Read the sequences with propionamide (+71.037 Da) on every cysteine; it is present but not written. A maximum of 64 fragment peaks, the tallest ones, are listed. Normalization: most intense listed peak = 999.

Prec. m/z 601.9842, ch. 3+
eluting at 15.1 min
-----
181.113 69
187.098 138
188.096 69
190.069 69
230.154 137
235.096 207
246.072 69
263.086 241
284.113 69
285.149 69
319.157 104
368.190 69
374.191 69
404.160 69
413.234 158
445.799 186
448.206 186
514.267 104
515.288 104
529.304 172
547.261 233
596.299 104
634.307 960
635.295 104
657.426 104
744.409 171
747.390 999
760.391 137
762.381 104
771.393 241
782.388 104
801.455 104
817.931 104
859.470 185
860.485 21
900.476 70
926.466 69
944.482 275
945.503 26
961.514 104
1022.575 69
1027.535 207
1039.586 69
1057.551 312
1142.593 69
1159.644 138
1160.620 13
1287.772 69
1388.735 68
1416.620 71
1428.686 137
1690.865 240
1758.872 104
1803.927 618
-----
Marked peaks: 319.157 (y3 +GDK), 448.206 (y4 +E), 547.261 (y5 +V), 634.307 (y6 +S), 747.390 (y7 +I), 374.191 (y7 2+), 860.485 (y8 +I), 961.514 (y9 +T), 1388.735 (y13), 760.391 (y14 2+ +M), 1690.865 (y16 +GN), 285.149 (b3 +IGN), 944.482 (b9), 1057.551 (b10 +I), 1142.593 (y11-NH3), 926.466 (b9-H2O), 596.299 (prec-NH3 3+), 404.160 (int GNMT), 413.234 (int PTTI)
Ranking:
#1 IGNMTKPTTIISVEGDK (90%)
PTMs: none; Formula: C77H134N20O27S; Precursor error: -7.8 ppm; Intensity explained: 48%; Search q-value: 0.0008; From protein: Cellular retinoic acid-binding protein 1 (A0A8C4EBW9); Organism: Dicentrarchus labrax; Measured neutral mass: 1802.931 Da; Order taken from the database: G2-N3, T5-T8, G15-K17

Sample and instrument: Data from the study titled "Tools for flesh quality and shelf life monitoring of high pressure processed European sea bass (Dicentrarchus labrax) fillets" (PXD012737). Species: Dicentrarchus labrax. Myofibrillar (Tris/DTT/SDS) or sarcoplasmic (Tris) muscle extracts, acrylamide alkylation, short-GeLC in-gel trypsin digestion, C18 cleanup; nanoLC ChromXP C18 45 min gradient, TripleTOF 5600, IDA library of pooled mixture then SWATH per pool. Sample details: run type: pooled QC. Digestion of the proteins employed trypsin. Recorded on TripleTOF 5600.